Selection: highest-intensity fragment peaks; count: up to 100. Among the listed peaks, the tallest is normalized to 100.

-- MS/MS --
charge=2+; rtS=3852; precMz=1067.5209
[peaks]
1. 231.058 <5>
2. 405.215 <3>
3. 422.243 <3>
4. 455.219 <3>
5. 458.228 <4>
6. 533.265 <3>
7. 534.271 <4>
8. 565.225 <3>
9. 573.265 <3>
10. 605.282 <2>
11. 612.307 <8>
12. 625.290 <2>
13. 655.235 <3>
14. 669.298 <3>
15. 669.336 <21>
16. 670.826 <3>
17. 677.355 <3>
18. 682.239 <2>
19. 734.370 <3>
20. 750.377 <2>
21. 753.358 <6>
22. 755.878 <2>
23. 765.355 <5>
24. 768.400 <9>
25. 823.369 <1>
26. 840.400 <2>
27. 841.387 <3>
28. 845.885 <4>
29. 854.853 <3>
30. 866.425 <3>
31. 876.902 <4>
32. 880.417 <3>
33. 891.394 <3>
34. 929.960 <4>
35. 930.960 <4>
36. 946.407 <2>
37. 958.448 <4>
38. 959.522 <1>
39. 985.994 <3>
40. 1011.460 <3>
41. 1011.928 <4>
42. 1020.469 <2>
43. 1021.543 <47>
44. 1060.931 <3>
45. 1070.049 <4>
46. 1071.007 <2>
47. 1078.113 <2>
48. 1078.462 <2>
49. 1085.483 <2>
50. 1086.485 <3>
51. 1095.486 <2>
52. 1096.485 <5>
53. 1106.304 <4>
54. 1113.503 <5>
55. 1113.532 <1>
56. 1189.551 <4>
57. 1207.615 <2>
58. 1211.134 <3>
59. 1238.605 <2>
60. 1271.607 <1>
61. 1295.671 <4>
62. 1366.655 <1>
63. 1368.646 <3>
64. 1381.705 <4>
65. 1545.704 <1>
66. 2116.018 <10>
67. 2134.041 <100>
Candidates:
* YIQQGYSSWPGVVGPGPADR - secure
Precursor error: -0.3 ppm; Share of listed intensity explained: 61%; Bonds covered: 11 of 19
What each peak is:
mz,ion
2134.041,prec+
1021.543,y11+
669.336,y7+
768.400,y8+
612.307,y6+
753.358,b6+
1113.503,b9+
1096.485,b9-NH3+
1381.705,y14+
458.228,y4+
985.994,y19++
533.265,b4+
573.265,b5-NH3+
405.215,b3+
840.400,b7+
750.377,y8-H2O+
1095.486,b9-H2O+
1207.615,y12+
823.369,b7-NH3+
1366.655,b12+

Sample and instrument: The sample was prepared from Flavobacterium johnsoniae. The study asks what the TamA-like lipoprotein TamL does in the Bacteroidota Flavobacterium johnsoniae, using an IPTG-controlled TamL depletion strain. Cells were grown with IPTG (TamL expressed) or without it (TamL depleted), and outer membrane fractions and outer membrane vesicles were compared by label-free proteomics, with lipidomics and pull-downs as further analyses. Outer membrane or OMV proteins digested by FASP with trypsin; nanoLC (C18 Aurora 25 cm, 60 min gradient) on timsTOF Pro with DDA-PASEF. Recorded for this sample: medium: CYE medium. Peptides were produced with trypsin as the protease. Measured on timsTOF Pro.